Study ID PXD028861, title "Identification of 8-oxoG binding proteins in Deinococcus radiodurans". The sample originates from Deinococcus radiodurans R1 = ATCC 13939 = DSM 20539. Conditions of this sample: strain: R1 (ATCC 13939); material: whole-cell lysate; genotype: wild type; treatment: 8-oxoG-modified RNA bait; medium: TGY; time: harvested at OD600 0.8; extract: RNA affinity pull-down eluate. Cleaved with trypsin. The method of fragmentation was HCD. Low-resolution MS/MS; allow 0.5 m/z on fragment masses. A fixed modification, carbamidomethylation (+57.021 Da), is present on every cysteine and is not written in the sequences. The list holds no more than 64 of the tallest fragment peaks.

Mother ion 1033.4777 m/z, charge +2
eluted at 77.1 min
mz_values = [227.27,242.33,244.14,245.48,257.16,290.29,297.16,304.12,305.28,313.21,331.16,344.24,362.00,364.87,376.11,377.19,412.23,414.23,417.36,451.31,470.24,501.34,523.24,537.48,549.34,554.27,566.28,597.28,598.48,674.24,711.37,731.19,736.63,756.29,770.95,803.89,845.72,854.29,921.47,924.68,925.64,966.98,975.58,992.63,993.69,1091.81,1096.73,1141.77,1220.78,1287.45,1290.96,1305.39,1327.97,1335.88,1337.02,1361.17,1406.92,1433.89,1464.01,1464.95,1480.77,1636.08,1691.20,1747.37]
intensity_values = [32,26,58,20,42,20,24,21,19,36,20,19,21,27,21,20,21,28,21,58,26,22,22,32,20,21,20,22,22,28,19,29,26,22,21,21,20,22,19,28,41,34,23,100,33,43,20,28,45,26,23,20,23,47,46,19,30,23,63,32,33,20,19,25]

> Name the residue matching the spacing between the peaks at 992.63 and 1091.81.
The interval measures 99.18 and matches valine (V), residue mass 99.07.

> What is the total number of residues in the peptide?
Peptide length = 20 residues.

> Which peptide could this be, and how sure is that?
AM[+15.9949]TGPEGADEVNAAAVDYLR, very strong

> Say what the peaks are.
451.31 y3
566.28 y4
736.63 y6
992.63 y9
1091.81 y10
1220.78 y11
1335.88 y12
1406.92 y13
1464.01 y14
845.72 y16 2+
924.68 y18 2+
975.58 b10
549.34 y4-NH3
993.69 y9 13C
1337.02 y12 13C
1464.95 y14 13C

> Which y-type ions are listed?
y3, y4, y6, y9, y10, y11, y12, y13, y14, y16 and y18.